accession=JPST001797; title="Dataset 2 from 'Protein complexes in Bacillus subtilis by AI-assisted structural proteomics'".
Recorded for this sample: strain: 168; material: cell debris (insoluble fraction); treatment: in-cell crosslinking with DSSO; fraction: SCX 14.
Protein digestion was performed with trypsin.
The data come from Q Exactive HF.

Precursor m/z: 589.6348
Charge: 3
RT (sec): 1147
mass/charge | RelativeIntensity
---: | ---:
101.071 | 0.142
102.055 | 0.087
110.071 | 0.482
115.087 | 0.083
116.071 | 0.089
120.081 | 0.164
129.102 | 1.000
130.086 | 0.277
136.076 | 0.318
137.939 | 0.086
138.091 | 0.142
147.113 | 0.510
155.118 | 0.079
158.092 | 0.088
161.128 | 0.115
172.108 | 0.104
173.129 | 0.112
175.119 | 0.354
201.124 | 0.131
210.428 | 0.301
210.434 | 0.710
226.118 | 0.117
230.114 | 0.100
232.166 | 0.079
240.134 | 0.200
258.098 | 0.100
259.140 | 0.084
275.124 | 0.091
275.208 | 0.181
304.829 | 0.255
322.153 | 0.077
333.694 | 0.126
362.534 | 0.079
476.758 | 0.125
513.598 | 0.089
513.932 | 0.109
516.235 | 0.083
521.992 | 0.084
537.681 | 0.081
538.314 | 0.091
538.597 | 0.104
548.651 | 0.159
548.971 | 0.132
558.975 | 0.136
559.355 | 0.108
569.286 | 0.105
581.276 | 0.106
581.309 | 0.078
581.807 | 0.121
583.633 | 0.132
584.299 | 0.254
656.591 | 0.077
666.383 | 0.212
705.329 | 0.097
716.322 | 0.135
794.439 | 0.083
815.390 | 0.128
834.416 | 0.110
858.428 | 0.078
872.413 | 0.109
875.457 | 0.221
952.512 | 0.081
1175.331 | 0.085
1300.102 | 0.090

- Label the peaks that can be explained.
  y1: 147.113
y2: 275.208
y5: 666.383
y5 2+: 333.694
y6: 794.439
y8: 952.512
y8 2+: 476.758
y13 3+: 513.598
y14 2+: 834.416
b6: 716.322
b7: 815.390
b8: 872.413
y1-H2O: 129.102
y1-NH3: 130.086
a2: 201.124
p-H2O 3+: 583.633
Imm-Q: 101.071
Imm-E: 102.055
Imm-Y: 136.076
y13 3+ M+1: 513.932

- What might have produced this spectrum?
  VEDRDTVGTQYVEKK, 99%